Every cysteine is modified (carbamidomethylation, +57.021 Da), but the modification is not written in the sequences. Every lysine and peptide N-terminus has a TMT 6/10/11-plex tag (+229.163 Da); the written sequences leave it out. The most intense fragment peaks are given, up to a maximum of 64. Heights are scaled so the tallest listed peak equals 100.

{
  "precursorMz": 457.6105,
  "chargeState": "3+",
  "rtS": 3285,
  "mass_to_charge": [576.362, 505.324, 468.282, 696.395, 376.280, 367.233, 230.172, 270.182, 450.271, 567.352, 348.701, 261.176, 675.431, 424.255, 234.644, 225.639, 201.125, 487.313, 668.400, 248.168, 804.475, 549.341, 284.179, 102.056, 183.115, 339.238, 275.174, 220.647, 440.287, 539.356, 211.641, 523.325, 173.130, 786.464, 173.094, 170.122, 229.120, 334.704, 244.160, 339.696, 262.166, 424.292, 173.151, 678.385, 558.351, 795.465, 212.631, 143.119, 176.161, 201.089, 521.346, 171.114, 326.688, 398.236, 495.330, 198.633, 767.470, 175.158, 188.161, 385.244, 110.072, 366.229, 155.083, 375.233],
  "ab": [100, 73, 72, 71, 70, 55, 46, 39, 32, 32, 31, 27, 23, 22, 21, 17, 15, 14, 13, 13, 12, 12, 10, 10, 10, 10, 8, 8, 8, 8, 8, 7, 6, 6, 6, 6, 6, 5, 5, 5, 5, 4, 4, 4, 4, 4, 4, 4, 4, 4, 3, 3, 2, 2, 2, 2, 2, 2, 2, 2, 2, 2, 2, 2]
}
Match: HTVEVAEK
Confidence in the match: very strong
Modifications: only the fixed ones
Monoisotopic mass: 1369.7971 Da
Error: +9.1 ppm
Backbone bonds with an ion: 7 of 7
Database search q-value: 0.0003
From protein: Hydrolase, TatD family (Dhaf_0068, B8FY32)
Species: Desulfitobacterium hafniense
Precursor neutral mass: 1369.810 Da
Marked peaks: 376.280 [y1] | 505.324 [y2] | 576.362 [y3] | 675.431 [y4] | 804.475 [y5] | 367.233 [b1] | 468.282 [b2] | 234.644 [b2^2+] | 567.352 [b3] | 284.179 [b3^2+] | 696.395 [b4] | 348.701 [b4^2+] | 795.465 [b5] | 398.236 [b5^2+] | 487.313 [y2-H2O] | 244.160 [y2-H2O^2+] | 558.351 [y3-H2O] | 786.464 [y5-H2O] | 450.271 [b2-H2O] | 225.639 [b2-H2O^2+] | 549.341 [b3-H2O] | 275.174 [b3-H2O^2+] | 678.385 [b4-H2O] | 339.696 [b4-H2O^2+] | 339.238 [a1] | 440.287 [a2] | 539.356 [a3] | 668.400 [a4] | 767.470 [a5] | 143.119 [internal VA-CO] | 171.114 [internal VA] | 173.094 [internal AE-CO] | 173.130 [internal TV-CO] | 183.115 [internal TV-H2O] | 201.089 [internal AE] | 201.125 [internal TV] | 229.120 [internal VE] | 102.056 [Imm-E] | 110.072 [Imm-H] | 230.172 [intact tag]

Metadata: Sample organism: Desulfitobacterium hafniense DCB-2. The sample: strain: DCB-2; material: cells; extract: OFF-Gel peptide fraction; fraction: 05. Proteins were cut into peptides with trypsin. Instrument: Orbitrap Fusion Lumos (fragmentation by HCD).